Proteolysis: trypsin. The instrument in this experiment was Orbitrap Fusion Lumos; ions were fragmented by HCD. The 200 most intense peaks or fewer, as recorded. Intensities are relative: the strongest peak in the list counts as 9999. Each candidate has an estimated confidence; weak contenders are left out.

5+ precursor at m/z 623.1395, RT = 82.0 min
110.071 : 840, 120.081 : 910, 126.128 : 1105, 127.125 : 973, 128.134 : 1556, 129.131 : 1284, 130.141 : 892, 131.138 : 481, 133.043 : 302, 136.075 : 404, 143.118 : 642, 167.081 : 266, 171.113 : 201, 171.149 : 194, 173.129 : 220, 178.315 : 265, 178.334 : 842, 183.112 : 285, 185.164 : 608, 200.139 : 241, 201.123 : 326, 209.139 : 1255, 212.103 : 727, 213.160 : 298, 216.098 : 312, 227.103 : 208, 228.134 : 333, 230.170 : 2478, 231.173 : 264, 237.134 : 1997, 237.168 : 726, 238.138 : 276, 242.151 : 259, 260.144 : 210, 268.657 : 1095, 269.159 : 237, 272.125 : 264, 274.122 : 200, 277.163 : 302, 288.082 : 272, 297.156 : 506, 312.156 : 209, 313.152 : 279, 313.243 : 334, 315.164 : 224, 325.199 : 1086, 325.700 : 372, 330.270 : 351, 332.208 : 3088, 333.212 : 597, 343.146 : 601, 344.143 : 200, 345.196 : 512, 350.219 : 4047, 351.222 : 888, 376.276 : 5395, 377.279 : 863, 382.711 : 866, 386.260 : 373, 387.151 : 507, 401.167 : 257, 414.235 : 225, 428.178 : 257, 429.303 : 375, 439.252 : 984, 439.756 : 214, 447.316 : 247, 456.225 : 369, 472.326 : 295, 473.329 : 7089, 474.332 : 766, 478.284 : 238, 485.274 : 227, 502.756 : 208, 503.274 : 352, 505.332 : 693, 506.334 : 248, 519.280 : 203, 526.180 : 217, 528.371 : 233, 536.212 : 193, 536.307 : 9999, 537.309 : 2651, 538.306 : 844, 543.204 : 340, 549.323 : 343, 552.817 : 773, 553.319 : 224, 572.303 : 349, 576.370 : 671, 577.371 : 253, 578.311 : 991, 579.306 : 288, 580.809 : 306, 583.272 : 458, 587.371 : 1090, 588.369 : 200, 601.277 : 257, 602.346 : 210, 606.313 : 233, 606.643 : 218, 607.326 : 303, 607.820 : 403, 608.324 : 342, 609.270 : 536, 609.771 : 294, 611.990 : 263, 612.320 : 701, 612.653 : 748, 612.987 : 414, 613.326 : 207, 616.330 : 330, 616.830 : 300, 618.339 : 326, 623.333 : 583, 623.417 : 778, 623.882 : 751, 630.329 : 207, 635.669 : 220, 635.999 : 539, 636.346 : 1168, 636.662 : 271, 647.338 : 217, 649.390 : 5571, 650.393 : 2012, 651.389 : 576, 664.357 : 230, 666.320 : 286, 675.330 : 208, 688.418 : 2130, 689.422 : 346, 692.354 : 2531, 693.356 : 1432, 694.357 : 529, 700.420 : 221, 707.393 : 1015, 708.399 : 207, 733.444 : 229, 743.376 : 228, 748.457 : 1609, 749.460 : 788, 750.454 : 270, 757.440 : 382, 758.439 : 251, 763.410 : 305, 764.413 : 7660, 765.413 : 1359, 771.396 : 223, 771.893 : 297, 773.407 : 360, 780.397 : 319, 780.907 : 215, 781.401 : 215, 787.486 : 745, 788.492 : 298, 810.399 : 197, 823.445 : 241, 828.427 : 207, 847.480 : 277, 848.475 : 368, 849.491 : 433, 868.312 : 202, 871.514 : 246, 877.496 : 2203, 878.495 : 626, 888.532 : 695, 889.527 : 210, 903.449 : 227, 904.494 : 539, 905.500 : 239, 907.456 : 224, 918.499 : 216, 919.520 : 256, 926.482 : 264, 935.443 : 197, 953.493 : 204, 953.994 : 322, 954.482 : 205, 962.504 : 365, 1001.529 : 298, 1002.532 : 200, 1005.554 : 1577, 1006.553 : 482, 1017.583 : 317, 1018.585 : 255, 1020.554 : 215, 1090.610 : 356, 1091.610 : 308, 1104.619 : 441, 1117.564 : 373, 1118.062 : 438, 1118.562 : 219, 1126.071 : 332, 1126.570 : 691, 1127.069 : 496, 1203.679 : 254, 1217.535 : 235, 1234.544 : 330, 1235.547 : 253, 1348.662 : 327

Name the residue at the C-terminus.
K, lysine.

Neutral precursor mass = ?
3110.661 Da, obtained as 5 × (m/z − 1.00728).

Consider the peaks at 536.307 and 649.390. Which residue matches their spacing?
The spacing comes out at 113.083. That corresponds to leucine or isoleucine (L/I), residue mass 113.084.

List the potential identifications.
1. HVIPMNPNTDDLFK(tmt)AVGDGIVLC(cam)K(tmt) (secure, 99%)

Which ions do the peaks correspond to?
- 110.07: immonium H
- 120.08: immonium F
- 126.13: reporter ion
- 127.13: reporter ion
- 128.13: reporter ion
- 129.13: reporter ion
- 130.14: reporter ion
- 131.14: reporter ion
- 133.04: immonium C(cam)
- 143.12: internal-AV-CO
- 171.11: internal-AV
- 185.16: internal-VI-CO
- 209.14: a2
- 212.10: internal-NP
- 213.16: internal-VI
- 216.10: internal-NT
- 228.13: internal-AVG
- 230.17: cleaved tag
- 231.17: cleaved tag 13C
- 237.13: b2
- 238.14: b2 13C
- 260.14: y2-NH3++
- 268.66: y2++
- 269.16: y2++ 13C
- 272.13: internal-VGD
- 274.12: internal-LC(cam)
- 313.15: internal-PNT
- 325.20: y3++
- 325.70: y3++ 13C
- 332.21: b3-H2O
- 333.21: b3-H2O 13C
- 344.14: internal-DDL
- 350.22: b3
- 351.22: b3 13C
- 376.28: y1
- 377.28: y1 13C
- 428.18: internal-PNTD
- 429.30: internal-K(tmt)A
- 456.23: internal-IPMN
- 502.76: b9++
- 505.33: internal-FK(tmt)
- 506.33: internal-FK(tmt) 13C
- 519.28: y2-NH3
- 528.37: internal-K(tmt)AV
- 536.31: y2
- 537.31: y2 13C
- 543.20: internal-PNTDD
- 576.37: internal-FK(tmt)A
- 577.37: internal-FK(tmt)A 13C
- 578.31: b5
- 609.27: b11-NH3++
- 609.77: b11-NH3++ 13C
- 649.39: y3
- 650.39: y3 13C
- 664.36: a6
- 675.33: b6-NH3
- 692.35: b6
- 693.36: b6 13C
- 694.36: b6 13C2
- 733.44: internal-DLFK(tmt)
- 748.46: y4
- 749.46: y4 13C
- 771.40: b7-H2O
- 903.45: b8
- 926.48: b14++
- 953.49: b15-NH3++
- 953.99: b15-NH3++ 13C
- 1090.61: y8
- 1091.61: y8 13C
- 1117.56: b19-NH3++
- 1118.06: b19-NH3++ 13C
- 1118.56: b19-NH3++ 13C2
- 1126.07: b19++
- 1126.57: b19++ 13C
- 1127.07: b19++ 13C2
- 1217.54: b11-NH3
- 1234.54: b11
- 1235.55: b11 13C

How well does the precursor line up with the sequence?
Error -1.6 ppm vs. calculated m/z 623.1405.

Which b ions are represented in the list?
b2, b3, b5, b6, b8, b9, b11, b14 and b19.